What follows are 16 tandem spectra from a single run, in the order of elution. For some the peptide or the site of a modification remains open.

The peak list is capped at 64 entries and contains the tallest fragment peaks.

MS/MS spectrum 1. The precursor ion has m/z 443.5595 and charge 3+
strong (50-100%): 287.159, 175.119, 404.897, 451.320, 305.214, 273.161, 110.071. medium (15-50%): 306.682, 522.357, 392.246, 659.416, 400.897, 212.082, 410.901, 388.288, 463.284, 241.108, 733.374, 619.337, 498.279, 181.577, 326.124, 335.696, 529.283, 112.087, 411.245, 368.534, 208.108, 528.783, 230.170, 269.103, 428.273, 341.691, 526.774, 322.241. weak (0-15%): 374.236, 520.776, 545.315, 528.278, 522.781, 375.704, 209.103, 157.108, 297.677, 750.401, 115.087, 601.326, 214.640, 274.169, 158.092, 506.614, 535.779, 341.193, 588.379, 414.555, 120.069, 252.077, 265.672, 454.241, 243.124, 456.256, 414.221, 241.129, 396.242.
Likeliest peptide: [TMTpro]-SASS[Phospho]PSPRR (confidence 85%); [TMTpro]-SAS[Phospho]SPSPRR (confidence 5%); [TMTpro]-SASSPS[Phospho]PRR (confidence 5%)
Ions assigned (best match): {"175.119": "y1", "428.273": "y3", "214.640": "y3^2", "306.682": "y5^2", "392.246": "b1", "463.284": "b2", "157.108": "y1-18", "158.092": "y1-17", "411.245": "y3-17", "498.279": "y4-17", "297.677": "y5-18^2", "341.193": "y6-98^2", "619.337": "b4-98", "410.901": "precursor-98^3", "112.087": "imm R-17", "305.214": "whole tag"}

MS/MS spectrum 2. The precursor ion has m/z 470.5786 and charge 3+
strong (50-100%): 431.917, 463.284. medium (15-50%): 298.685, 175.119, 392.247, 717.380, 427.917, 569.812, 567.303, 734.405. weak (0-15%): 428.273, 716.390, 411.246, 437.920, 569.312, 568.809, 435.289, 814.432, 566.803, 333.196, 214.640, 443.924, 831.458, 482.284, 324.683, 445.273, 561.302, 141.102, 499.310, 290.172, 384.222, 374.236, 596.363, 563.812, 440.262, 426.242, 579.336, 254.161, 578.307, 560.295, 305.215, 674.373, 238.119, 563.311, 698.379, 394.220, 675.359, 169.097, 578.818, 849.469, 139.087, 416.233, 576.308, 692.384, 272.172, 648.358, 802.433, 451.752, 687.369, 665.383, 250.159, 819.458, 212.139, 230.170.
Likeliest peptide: [TMTpro]-SAPSS[Phospho]PAPRR (confidence 98%)
Ions assigned: {"175.119": "y1", "428.273": "y3", "214.640": "y3^2", "499.310": "y4", "250.159": "y4^2", "596.363": "y5", "298.685": "y5^2", "392.247": "b1", "463.284": "b2", "411.246": "y3-17", "482.284": "y4-17", "579.336": "y5-17", "290.172": "y5-17^2", "665.383": "y6-98", "333.196": "y6-98^2", "849.469": "y8-98", "445.273": "b2-18", "716.390": "b5-98", "435.289": "a2", "437.920": "precursor-98^3", "141.102": "int(AP-28)", "169.097": "int(AP)", "254.161": "int(PR)", "305.215": "whole tag"}

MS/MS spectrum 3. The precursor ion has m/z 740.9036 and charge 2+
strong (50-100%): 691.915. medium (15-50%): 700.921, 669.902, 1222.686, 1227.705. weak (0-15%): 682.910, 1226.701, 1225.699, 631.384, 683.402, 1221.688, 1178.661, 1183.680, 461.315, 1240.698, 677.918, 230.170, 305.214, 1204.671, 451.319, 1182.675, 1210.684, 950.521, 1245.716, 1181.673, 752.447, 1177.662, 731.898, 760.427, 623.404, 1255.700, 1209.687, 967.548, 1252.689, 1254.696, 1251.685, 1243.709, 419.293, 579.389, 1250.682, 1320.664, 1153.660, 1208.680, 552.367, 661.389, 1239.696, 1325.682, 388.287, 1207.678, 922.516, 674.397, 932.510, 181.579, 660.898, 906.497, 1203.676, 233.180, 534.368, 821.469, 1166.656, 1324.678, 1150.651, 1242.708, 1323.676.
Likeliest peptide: [TMTpro]-RTS[Phospho]EATK[TMTpro] (confidence 85%); [TMTpro]-RT[Phospho]SEATK[TMTpro] (confidence 15%)
Ions assigned (best match): {"451.319": "y1", "552.367": "y2", "623.404": "y3", "752.447": "y4", "461.315": "b1", "821.469": "y5-98", "922.516": "y6-98", "631.384": "b3-98", "760.427": "b4-98", "932.510": "b6-98", "534.368": "a2", "691.915": "precursor-98^2", "731.898": "precursor-18^2", "305.214": "whole tag"}

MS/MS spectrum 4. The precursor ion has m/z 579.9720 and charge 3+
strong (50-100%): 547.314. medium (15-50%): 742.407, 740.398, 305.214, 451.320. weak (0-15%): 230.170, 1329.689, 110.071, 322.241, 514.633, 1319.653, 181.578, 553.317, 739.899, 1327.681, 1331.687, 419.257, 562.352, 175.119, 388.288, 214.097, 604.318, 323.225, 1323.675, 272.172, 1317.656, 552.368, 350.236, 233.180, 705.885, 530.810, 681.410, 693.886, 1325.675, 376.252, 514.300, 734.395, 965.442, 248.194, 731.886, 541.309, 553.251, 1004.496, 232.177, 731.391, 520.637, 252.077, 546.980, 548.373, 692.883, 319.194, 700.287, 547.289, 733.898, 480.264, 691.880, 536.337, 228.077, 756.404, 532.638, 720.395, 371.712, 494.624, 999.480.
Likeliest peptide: [TMTpro]-AGSRT[Phospho]AEETK[TMTpro] (confidence 45%); [TMTpro]-AGS[Phospho]RTAEETK[TMTpro] (confidence 45%)
Ions assigned (best match): {"451.320": "y1", "552.368": "y2", "681.410": "y3", "376.252": "b1", "480.264": "b7-98^2", "547.314": "precursor-98^3", "305.214": "whole tag"}

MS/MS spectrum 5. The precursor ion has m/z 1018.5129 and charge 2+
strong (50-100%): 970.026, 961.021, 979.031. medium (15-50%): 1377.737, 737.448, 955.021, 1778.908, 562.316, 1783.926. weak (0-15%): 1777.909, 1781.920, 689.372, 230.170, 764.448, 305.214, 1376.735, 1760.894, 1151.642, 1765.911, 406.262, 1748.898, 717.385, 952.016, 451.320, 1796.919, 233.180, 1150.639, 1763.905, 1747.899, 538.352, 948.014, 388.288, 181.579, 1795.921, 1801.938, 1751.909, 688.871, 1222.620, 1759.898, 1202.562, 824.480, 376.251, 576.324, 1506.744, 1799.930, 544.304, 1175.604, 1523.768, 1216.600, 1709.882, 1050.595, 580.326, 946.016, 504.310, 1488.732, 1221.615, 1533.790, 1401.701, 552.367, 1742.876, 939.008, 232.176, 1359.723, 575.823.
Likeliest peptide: [TMTpro]-TSS[Phospho]PETREPESK[TMTpro] (confidence 75%); [TMTpro]-TS[Phospho]SPETREPESK[TMTpro] (confidence 15%)
Ions assigned (best match): {"451.320": "y1", "538.352": "y2", "764.448": "y4", "1150.639": "y7", "575.823": "y7^2", "1376.735": "y9", "688.871": "y9^2", "406.262": "b1", "562.316": "b3-98", "305.214": "whole tag"}

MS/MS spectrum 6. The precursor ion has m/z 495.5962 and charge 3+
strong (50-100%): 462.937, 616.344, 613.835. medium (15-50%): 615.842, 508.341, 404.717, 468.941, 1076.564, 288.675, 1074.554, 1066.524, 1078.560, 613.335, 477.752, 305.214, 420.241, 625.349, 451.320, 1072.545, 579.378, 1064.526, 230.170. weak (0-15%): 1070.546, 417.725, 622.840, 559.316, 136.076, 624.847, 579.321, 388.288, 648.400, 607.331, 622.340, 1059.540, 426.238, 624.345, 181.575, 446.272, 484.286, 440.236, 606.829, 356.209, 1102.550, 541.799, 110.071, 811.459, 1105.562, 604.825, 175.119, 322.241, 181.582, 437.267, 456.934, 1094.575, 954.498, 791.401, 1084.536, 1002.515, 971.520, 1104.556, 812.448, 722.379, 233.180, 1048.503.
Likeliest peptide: [TMTpro]-DRYS[Phospho]AGK[TMTpro] (confidence 99%)
Ions assigned: {"451.320": "y1", "508.341": "y2", "579.378": "y3", "420.241": "b1", "288.675": "b2^2", "648.400": "y4-98", "811.459": "y5-98", "484.286": "y6-98^2", "559.316": "b2-17", "722.379": "b3-17", "404.717": "b4-98^2", "440.236": "b5-98^2", "462.937": "precursor-98^3", "136.076": "imm Y", "305.214": "whole tag"}

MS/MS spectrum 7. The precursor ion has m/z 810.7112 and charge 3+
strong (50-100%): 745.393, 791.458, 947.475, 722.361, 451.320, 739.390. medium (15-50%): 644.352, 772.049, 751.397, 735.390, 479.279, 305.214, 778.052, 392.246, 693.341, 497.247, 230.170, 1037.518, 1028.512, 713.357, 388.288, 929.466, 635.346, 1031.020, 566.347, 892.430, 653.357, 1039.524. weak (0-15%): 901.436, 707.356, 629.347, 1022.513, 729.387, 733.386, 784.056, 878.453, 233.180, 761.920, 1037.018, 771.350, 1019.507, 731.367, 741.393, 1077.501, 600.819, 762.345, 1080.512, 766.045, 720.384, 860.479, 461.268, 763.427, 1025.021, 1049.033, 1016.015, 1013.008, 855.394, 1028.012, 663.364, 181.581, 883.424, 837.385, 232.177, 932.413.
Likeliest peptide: [TMTpro]-SSPSGASS[Phospho]PRSSS[Phospho]PQDK[TMTpro] (confidence 85%); [TMTpro]-SSPSGASS[Phospho]PRSS[Phospho]SPQDK[TMTpro] (confidence 5%); [TMTpro]-SSPSGASS[Phospho]PRS[Phospho]SSPQDK[TMTpro] (confidence 5%)
Ions assigned (best match): {"451.320": "y1", "566.347": "y2", "791.458": "y4", "693.341": "y9^2", "392.246": "b1", "479.279": "b2", "663.364": "b4", "720.384": "b5", "878.453": "b7", "860.479": "y5-98", "644.352": "y9-98^2", "461.268": "b2-18", "947.475": "b8-98", "600.819": "b10-98^2", "771.350": "b13-98^2", "778.052": "precursor-98^3", "305.214": "whole tag"}

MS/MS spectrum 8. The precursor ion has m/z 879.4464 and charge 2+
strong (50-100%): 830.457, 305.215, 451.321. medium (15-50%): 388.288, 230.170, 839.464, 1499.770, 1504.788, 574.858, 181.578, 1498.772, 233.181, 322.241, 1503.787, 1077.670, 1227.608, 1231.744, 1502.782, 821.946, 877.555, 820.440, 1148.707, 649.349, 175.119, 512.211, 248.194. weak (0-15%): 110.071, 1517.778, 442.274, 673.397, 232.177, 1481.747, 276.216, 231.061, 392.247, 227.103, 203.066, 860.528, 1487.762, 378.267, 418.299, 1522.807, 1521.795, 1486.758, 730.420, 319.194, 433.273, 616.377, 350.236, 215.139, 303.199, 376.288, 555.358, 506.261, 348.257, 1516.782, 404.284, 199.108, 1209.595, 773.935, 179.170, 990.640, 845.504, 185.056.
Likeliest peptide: [Acetyl]-ASNNT[Phospho]ASIAQARK[TMTpro] (confidence 99%)
Ions assigned: {"451.321": "y1", "877.555": "y5", "990.640": "y6", "1077.670": "y7", "1148.707": "y8", "574.858": "y8^2", "860.528": "y5-17", "1231.744": "y9-98", "616.377": "y9-98^2", "673.397": "y10-98^2", "730.420": "y11-98^2", "773.935": "y12-98^2", "512.211": "b5-98", "1209.595": "b12-98", "830.457": "precursor-98^2", "305.215": "whole tag"}

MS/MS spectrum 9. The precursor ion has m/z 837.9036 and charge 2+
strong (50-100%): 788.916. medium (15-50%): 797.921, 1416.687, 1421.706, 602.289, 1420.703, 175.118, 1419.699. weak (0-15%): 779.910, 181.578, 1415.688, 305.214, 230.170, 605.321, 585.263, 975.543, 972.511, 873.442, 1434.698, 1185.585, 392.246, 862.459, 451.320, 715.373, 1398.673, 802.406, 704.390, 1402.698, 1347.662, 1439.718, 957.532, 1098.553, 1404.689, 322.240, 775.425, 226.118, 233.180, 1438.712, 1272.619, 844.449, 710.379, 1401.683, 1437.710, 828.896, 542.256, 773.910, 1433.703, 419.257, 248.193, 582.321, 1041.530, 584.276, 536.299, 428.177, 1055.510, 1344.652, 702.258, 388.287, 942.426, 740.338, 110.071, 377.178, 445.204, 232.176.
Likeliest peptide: [TMTpro]-SSGS[Phospho]VASLPQSDR (confidence 99%)
Ions assigned: {"175.118": "y1", "377.178": "y3", "602.289": "y5", "715.373": "y6", "802.406": "y7", "873.442": "y8", "972.511": "y9", "392.246": "b1", "536.299": "b3", "584.276": "y5-18", "585.263": "y5-17", "1041.530": "y10-98", "1098.553": "y11-98", "1185.585": "y12-98", "605.321": "b4-98", "704.390": "b5-98", "775.425": "b6-98", "862.459": "b7-98", "942.426": "b7-18", "975.543": "b8-98", "1055.510": "b8-18", "788.916": "precursor-98^2", "828.896": "precursor-18^2", "226.118": "int(PQ)", "428.177": "int(PQSD)", "305.214": "whole tag"}

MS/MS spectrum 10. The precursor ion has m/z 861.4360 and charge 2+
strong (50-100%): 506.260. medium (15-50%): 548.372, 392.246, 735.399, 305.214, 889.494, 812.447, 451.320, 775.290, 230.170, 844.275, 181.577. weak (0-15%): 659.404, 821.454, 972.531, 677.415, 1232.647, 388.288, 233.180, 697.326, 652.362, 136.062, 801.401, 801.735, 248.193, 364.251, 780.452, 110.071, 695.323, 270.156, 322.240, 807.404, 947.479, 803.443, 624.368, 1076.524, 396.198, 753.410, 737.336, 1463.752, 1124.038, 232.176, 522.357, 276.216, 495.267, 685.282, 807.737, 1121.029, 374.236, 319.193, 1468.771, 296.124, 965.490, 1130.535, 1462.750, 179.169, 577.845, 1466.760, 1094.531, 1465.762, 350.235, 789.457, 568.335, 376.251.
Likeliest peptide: [TMTpro]-SPYT[Phospho]PDEPK[TMTpro] (confidence 99%)
Ions assigned: {"451.320": "y1", "548.372": "y2", "677.415": "y3", "889.494": "y5", "392.246": "b1", "652.362": "b3", "659.404": "y3-18", "972.531": "y6-98", "1232.647": "y8-98", "735.399": "b4-98", "947.479": "b6-98", "1076.524": "b7-98", "364.251": "a1", "624.368": "a3", "812.447": "precursor-98^2", "305.214": "whole tag"}

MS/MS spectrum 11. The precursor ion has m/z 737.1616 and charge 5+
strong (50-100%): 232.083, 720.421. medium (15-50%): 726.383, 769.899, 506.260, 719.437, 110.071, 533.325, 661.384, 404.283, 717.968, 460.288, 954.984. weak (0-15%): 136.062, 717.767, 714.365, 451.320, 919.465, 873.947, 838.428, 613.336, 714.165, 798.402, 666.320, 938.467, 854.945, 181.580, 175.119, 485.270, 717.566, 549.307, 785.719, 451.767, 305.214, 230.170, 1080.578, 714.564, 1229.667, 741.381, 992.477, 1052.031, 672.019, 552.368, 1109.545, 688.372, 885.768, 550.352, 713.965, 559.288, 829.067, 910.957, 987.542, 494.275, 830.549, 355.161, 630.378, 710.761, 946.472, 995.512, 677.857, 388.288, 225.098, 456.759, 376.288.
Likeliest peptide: [TMTpro]-VEQLS[Phospho]SGLEHDNLEAHSPEQPPRATDLTAR (confidence 65%); [TMTpro]-VEQLSS[Phospho]GLEHDNLEAHSPEQPPRATDLTAR (confidence 30%)
Ions assigned (best match): {"175.119": "y1", "460.288": "y4", "549.307": "y10^2", "613.336": "y11^2", "677.857": "y12^2", "726.383": "y13^2", "769.899": "y14^2", "838.428": "y15^2", "559.288": "y15^3", "873.947": "y16^2", "938.467": "y17^2", "1052.031": "y19^2", "1109.545": "y20^2", "785.719": "y21^3", "404.283": "b1", "533.325": "b2", "661.384": "b3", "1080.578": "y10-17", "987.542": "b7-98", "1229.667": "b9-98", "741.381": "b11-98^2", "798.402": "b12-98^2", "854.945": "b13-98^2", "919.465": "b14-98^2", "954.984": "b15-98^2", "376.288": "a1", "717.566": "precursor-98^5", "225.098": "int(HS)", "355.161": "int(PEQ)", "110.071": "imm H", "305.214": "whole tag", "717.767": "precursor-98^5 M+1", "717.968": "precursor-98^5 M+2"}

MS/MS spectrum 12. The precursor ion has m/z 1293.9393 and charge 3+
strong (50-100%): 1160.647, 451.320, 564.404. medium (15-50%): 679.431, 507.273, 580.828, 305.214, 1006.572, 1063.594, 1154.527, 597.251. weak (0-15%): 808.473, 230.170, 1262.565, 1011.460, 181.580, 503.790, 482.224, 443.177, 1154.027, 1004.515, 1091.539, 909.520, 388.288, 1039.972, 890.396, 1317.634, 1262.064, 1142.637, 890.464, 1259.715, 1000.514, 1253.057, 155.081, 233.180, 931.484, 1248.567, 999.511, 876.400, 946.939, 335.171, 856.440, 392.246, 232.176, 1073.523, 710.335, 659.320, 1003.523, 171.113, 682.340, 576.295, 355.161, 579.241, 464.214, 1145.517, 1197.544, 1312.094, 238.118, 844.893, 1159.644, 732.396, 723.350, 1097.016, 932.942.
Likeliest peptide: [TMTpro]-SDS[Phospho]RASNSPEQSSC[Carbamidomethyl]LEGLDSEVPGPTEDLK[TMTpro] (confidence 45%); [TMTpro]-SDSRASNS[Phospho]PEQSSC[Carbamidomethyl]LEGLDSEVPGPTEDLK[TMTpro] (confidence 40%); [TMTpro]-SDSRAS[Phospho]NSPEQSSC[Carbamidomethyl]LEGLDSEVPGPTEDLK[TMTpro] (confidence 10%)
Ions assigned (best match): {"451.320": "y1", "564.404": "y2", "679.431": "y3", "808.473": "y4", "909.520": "y5", "1006.572": "y6", "503.790": "y6^2", "1063.594": "y7", "1160.647": "y8", "580.828": "y8^2", "1259.715": "y9", "392.246": "b1", "507.273": "b2", "1142.637": "y8-18", "1073.523": "y17-17^2", "576.295": "b3-98", "732.396": "b4-98", "890.464": "b6-98", "1004.515": "b7-98", "1091.539": "b8-98", "1317.634": "b10-98", "659.320": "b10-98^2", "723.350": "b11-98^2", "890.396": "b14-98^2", "946.939": "b15-98^2", "1011.460": "b16-98^2", "1039.972": "b17-98^2", "1154.027": "b19-98^2", "1197.544": "b20-98^2", "1262.064": "b21-98^2", "155.081": "int(PG)", "171.113": "int(GL)", "355.161": "int(PEQ)", "443.177": "int(PTED)", "482.224": "int(PGPTE)", "597.251": "int(PGPTED)", "305.214": "whole tag", "1154.527": "b19-98^2 M+1", "1262.565": "b21-98^2 M+1"}

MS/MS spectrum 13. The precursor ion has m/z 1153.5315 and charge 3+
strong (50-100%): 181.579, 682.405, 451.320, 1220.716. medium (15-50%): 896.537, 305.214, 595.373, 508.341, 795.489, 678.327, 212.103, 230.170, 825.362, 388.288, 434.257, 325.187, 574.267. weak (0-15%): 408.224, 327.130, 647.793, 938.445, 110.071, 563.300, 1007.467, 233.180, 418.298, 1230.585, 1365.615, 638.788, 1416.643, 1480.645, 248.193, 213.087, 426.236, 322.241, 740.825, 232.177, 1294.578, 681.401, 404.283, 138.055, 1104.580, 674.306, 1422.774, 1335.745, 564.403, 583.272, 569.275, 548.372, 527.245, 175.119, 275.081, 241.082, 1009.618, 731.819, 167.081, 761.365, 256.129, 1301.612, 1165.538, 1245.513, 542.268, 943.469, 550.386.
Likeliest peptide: [TMTpro]-EEDM[Oxidation]LS[Phospho]GTEADAGC[Carbamidomethyl]GLSDPNLTLSSGK[TMTpro] (confidence 90%); [TMTpro]-EEDM[Oxidation]LSGT[Phospho]EADAGC[Carbamidomethyl]GLSDPNLTLSSGK[TMTpro] (confidence 10%)
Ions assigned (best match): {"451.320": "y1", "508.341": "y2", "595.373": "y3", "682.405": "y4", "795.489": "y5", "896.537": "y6", "1009.618": "y7", "1220.716": "y9", "1335.745": "y10", "1422.774": "y11", "434.257": "b1", "563.300": "b2", "678.327": "b3", "825.362": "b4", "938.445": "b5", "761.365": "b4-64", "1007.467": "b6-98", "1165.538": "b8-98", "1245.513": "b8-18", "1294.578": "b9-98", "1365.615": "b10-98", "1480.645": "b11-98", "212.103": "int(PN)", "213.087": "int(DP)", "275.081": "int(GC[Carbamidomethyl]G)", "325.187": "int(PNL)", "327.130": "int(DPN)", "426.236": "int(PNLT)", "305.214": "whole tag"}

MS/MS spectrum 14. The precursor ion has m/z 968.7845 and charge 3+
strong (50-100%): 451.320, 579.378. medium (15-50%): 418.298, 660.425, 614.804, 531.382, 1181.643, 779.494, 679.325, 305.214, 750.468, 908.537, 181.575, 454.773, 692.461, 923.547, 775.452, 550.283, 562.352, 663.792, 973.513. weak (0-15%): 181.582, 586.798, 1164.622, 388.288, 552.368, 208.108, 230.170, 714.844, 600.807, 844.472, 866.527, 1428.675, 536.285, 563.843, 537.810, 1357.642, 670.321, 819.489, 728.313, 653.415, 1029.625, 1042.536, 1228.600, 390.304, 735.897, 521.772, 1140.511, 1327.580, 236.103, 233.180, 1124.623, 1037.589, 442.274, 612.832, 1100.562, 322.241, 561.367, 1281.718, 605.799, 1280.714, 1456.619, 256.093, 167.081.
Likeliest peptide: [TMTpro]-LLEDS[Phospho]ES[Phospho]GEEAVGSNGSSLQK[TMTpro] (confidence 99%)
Ions assigned: {"451.320": "y1", "579.378": "y2", "692.461": "y3", "779.494": "y4", "866.527": "y5", "923.547": "y6", "1037.589": "y7", "1124.623": "y8", "1181.643": "y9", "1280.714": "y10", "418.298": "b1", "531.382": "b2", "660.425": "b3", "775.452": "b4", "561.367": "y2-18", "562.352": "y2-17", "1164.622": "y9-17", "844.472": "b5-98", "973.513": "b6-98", "1140.511": "b7-98", "390.304": "a1", "305.214": "whole tag", "1281.718": "y10 M+1"}

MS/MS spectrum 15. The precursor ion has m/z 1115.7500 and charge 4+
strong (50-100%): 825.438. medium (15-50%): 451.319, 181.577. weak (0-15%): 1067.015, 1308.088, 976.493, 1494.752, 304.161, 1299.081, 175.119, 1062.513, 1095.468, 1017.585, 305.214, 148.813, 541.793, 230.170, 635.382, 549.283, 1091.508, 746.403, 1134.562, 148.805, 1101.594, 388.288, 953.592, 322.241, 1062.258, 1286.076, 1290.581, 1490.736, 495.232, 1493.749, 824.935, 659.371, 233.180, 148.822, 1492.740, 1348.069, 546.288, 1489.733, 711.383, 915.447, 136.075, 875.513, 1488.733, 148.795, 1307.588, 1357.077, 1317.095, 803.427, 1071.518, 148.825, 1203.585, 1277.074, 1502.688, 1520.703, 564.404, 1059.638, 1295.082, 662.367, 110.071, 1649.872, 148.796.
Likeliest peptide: [TMTpro]-EDITYRLPELDPRGS[Phospho]DEENLDSETS[Phospho]ASTESLLEER (confidence 50%); [TMTpro]-EDITYRLPELDPRGS[Phospho]DEENLDS[Phospho]ETSASTESLLEER (confidence 15%); [TMTpro]-EDITYRLPELDPRGSDEENLDS[Phospho]ETS[Phospho]ASTESLLEER (confidence 5%); [TMTpro]-EDITYRLPELDPRGS[Phospho]DEENLDSET[Phospho]SASTESLLEER (confidence 5%)
Ions assigned (best match): {"175.119": "y1", "304.161": "y2", "546.288": "y4", "659.371": "y5", "746.403": "y6", "976.493": "y8", "1134.562": "y10", "549.283": "b2", "662.367": "b3", "541.793": "b6^2", "711.383": "b9^2", "1649.872": "b11", "825.438": "b11^2", "1203.585": "y11-98", "1520.703": "y14-98", "1357.077": "y24-98^2", "1299.081": "b19-17^2", "136.075": "imm Y", "305.214": "whole tag"}

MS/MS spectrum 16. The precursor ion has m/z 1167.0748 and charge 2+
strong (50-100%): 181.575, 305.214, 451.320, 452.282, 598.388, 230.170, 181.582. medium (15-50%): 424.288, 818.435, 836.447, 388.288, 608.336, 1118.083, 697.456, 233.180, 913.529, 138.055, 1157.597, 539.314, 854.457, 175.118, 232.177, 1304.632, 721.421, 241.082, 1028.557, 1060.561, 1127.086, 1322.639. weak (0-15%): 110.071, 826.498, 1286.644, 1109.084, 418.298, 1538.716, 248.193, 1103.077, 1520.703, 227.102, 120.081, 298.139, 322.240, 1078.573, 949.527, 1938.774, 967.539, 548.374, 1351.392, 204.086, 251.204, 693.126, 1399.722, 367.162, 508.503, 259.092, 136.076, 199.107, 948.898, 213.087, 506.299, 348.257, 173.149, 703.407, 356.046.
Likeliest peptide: [TMTpro]-FSS[Phospho]LDLEEDSEVFK[TMTpro] (confidence 99%)
Ions assigned: {"451.320": "y1", "598.388": "y2", "697.456": "y3", "826.498": "y4", "913.529": "y5", "1028.557": "y6", "1157.597": "y7", "1286.644": "y8", "1399.722": "y9", "452.282": "b1", "539.314": "b2", "608.336": "b3-98", "721.421": "b4-98", "836.447": "b5-98", "949.527": "b6-98", "1078.573": "b7-98", "1322.639": "b9-98", "1538.716": "b11-98", "424.288": "a1", "1118.083": "precursor-98^2", "241.082": "int(EE-18)", "259.092": "int(EE)", "120.081": "imm F", "305.214": "whole tag"}

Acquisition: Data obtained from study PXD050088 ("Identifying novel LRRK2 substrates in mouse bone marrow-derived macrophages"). Sample species: Mus musculus. The sample: material: bone marrow-derived macrophages. For digestion, trypsin was used. Which instrument and fragmentation? Orbitrap Eclipse and HCD.